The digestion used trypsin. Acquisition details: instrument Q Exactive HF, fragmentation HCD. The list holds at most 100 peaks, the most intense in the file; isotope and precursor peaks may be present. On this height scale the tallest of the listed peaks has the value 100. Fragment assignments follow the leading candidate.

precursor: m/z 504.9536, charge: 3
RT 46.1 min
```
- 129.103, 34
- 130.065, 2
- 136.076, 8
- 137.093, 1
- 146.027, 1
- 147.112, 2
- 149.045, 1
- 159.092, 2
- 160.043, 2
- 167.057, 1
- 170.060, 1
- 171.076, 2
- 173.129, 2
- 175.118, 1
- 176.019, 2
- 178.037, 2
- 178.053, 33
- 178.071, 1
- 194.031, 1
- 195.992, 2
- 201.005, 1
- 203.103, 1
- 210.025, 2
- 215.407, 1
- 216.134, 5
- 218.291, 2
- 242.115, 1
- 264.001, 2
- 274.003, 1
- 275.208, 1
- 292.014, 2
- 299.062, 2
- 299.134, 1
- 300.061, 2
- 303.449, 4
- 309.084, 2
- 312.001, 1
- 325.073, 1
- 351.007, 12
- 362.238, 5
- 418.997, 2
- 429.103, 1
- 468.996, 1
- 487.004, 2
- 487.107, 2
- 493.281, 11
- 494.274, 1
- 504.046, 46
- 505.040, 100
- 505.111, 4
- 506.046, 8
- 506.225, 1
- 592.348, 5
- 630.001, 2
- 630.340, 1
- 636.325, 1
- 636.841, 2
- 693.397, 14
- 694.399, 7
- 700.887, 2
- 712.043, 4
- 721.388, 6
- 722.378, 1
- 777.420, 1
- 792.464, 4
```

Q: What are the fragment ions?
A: 147.112 is y(1) +K, 275.208 is y(2) +K, 362.238 is y(3) +S, 493.281 is y(4) +M, 592.348 is y(5) +V, 693.397 is y(6) +T, 792.464 is y(7) +V, 721.388 is b(7), 129.103 is y(1)-H2O, 136.076 is imm. Y, 694.399 is y(6) isotope

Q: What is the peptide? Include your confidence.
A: IKTSAGYVTVMSKK (99%)

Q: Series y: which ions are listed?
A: y1, y2, y3, y4, y5, y6 and y7.

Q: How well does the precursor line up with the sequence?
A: The expected m/z is 504.9533, making the error +0.5 ppm.